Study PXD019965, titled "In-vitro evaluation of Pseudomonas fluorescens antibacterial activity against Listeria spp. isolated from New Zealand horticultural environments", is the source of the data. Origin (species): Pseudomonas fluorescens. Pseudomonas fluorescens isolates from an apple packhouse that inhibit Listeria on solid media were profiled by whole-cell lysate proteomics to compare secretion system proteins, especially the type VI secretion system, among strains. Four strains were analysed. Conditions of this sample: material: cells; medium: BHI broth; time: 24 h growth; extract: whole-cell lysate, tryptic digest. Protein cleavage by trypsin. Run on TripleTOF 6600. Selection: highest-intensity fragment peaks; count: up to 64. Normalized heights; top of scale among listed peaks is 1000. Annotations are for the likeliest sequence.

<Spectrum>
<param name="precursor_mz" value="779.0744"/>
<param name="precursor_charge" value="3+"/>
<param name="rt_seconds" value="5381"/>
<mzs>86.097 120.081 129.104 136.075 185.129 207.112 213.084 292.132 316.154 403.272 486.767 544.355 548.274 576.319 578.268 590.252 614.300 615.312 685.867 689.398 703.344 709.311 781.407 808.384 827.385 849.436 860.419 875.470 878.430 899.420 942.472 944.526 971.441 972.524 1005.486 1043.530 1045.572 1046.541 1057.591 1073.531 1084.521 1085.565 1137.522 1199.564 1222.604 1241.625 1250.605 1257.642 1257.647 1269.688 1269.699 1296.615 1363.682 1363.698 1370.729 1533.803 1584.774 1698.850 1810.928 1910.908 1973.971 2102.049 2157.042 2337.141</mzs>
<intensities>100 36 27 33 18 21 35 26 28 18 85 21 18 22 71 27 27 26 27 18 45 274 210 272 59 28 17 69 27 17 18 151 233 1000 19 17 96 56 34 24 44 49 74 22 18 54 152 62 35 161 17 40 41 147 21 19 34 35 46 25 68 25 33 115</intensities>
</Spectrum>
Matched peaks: L/I immonium at 86.10 | F immonium at 120.08 | a2 at 207.11 | y9 2+ at 486.77 | b5 at 548.27 | b8-H2O at 860.42 | y8 at 875.47 | b8 at 878.43 | y9 at 972.52 | b10 at 1137.52 | b11 at 1250.61 | b12 at 1363.70
Peptide candidates: {"SFVDVKSDVC[Carbamidomethyl]IIPPNSFALAR": "90%"}
Monoisotopic mass: 2334.2042 Da; Intensity explained: 37%; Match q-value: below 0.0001; Taxon: Pseudomonas fluorescens; Measured neutral mass: 2334.201 Da; Stretches of unproven order: S1-V5, K6-D8, V9-C10, P14-R21
Likely interfering peptide: FSQYLLDSDKGYETLMQLGK (3+), giving y5 at 576.32 | y6 at 689.40 | y16 at 1810.93 | y18 at 2102.05